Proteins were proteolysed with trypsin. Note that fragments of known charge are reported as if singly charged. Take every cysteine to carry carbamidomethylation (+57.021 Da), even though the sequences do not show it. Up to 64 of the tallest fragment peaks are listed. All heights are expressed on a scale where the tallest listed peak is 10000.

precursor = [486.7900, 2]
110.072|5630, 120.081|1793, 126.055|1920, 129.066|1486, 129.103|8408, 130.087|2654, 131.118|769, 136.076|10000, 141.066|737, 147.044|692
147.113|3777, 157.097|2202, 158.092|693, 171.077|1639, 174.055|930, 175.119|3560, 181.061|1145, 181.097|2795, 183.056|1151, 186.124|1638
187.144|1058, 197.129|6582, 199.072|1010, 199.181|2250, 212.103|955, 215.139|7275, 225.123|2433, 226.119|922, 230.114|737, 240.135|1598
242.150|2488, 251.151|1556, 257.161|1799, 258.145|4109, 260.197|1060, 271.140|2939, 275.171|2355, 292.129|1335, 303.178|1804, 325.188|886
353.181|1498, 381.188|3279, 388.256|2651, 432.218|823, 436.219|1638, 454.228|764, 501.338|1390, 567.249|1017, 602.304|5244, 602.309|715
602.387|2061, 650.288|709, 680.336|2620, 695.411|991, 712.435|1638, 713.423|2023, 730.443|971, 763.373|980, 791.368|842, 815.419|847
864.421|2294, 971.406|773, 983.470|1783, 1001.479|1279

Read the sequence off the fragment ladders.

Given a precursor m/z of 486.7900 and a charge of 2+, the neutral mass equals 971.565 Da.

With water plus a proton (19.018) as the starting point, the y ladder from the C-terminus reads:
y1 147.113: +128.095 = K
y2 275.171: +128.058 = Q
y3 388.256: +113.085 = L/I
y4 501.338: +113.082 = L/I
y5 602.387: +101.049 = T
y6 730.443: +128.056 = Q
Mass difference, last y ion to MH+: 242.13 = perhaps E + L/I, or K + N (order unknown)

These steps get as far as [242.13 Da]QTLLQK, leaving the gaps open. I and L are not distinguished.

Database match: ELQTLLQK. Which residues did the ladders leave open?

The gap of 242.13 is EL, calculated 242.127.
Calculated mass 971.565 Da; observed 971.565 Da.

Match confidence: confident, 99%
Interpreted peaks:
mz,ion
129.103,y1-H2O+
130.087,y1-NH3+
147.113,y1+
215.139,a2+
225.123,b2-H2O+
257.161,y2-H2O+
258.145,y2-NH3+
275.171,y2+
353.181,b3-H2O+
388.256,y3+
454.228,b4-H2O+
501.338,y4+
602.387,y5+
712.435,y6-H2O+
713.423,y6-NH3+
730.443,y6+